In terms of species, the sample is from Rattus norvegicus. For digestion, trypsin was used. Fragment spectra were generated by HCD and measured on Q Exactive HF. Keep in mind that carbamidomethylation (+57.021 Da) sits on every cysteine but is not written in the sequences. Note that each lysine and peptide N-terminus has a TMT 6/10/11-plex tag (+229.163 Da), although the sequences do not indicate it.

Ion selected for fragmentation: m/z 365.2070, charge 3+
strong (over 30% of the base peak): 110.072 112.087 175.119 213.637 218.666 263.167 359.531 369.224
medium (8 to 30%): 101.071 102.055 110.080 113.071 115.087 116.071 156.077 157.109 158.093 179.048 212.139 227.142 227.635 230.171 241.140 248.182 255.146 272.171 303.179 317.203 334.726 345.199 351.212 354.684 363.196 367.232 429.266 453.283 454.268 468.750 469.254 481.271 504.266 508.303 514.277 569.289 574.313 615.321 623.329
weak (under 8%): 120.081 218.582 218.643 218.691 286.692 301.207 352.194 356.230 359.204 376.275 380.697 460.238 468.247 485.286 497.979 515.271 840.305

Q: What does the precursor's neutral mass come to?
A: First m/z − 1.00728, then × 3: 1092.599 Da.

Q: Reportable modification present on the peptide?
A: No, there is none to report.

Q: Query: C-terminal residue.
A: Arginine [R].

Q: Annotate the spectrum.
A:
- 175.119: y1
- 272.171: y2
- 369.224: y3
- 263.167: y4²⁺
- 317.203: b1
- 227.635: b2²⁺
- 569.289: b3
- 363.196: b4²⁺
- 157.109: y1-H2O
- 158.093: y1-NH3
- 255.146: y2-NH3
- 351.212: y3-H2O
- 508.303: y4-NH3
- 623.329: y5-NH3
- 380.697: y6-NH3²⁺
- 354.684: b4-NH3²⁺
- 359.204: prec-H2O³⁺
- 359.531: prec-NH3³⁺
- 110.072: imm H
- 112.087: imm R-NH3
- 230.171: tag ion

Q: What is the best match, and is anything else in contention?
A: SHDRPPR
Confidence: 99%

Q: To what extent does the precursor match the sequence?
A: The theoretical m/z is 365.2070, which gives an error of 0.0 ppm.

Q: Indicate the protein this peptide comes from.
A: Tight junction protein ZO-1 (Tjp1, A0A0G2K2P5), residues 303 to 309.

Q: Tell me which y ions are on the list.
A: y1, y2, y3 and y4.